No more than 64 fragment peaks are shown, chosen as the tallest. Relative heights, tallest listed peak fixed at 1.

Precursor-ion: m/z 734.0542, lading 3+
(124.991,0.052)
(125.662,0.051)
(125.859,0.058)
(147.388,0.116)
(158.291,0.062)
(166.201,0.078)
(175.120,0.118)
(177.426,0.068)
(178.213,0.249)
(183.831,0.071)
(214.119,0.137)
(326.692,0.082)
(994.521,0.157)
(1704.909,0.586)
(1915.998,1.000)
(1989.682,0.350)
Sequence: VNAPNPQQRPGAPAPQPPAHR
Certainty: 60%
Alternative assignments: none of these (prob. 40%)
Precursor neutral mass: 2199.141 Da
Labelled peaks: 175.120 [y1]; 1704.909 [y16]; 1915.998 [y18]; 214.119 [b2]

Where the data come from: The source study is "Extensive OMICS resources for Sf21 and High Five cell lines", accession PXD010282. The study's record names Spodoptera frugiperda and Trichoplusia ni. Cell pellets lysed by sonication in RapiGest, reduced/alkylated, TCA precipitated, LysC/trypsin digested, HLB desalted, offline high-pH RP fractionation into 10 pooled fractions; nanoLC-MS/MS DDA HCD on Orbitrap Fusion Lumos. Conditions of this sample: strain: High Five; material: cells; extract: tryptic peptides, high pH reversed-phase prefractionated; method: MaxQuant Andromeda peak list, HCD FTMS. Cleaved with trypsin. Where isotope peaks gave a fragment's charge, it was converted to its singly charged m/z.